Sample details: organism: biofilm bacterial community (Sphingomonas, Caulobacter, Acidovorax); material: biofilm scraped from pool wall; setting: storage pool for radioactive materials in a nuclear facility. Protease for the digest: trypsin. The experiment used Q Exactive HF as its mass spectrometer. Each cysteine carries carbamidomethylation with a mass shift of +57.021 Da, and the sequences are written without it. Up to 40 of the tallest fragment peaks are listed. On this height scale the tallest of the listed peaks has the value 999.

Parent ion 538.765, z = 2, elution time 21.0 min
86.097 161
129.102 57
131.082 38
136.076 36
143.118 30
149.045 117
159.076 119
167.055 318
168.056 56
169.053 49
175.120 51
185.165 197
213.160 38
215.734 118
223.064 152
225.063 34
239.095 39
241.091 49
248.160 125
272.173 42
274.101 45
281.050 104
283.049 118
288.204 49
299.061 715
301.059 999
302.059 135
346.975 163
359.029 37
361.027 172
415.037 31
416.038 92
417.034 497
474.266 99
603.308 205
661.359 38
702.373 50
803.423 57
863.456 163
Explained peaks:
* 175.120 = y1 +R
* 288.204 = y2 +I
* 474.266 = y4 +GE
* 603.308 = y5 +E
* 702.373 = y6 +V
* 803.423 = y7 +T
* 159.076 = b2 +TG
* 274.101 = b3 +D
* 131.082 = a2
* 86.097 = imm. L/I
Match: TGDTVEGEIR
ID confidence: near certain, 99%
Runners-up: none close
Modifications: none | Theoretical neutral mass: 1075.5146 Da | Intensity explained: 16% | Bonds covered: 7 of 9 | Order not fixed by the main ion series: T1-G2, G7-E8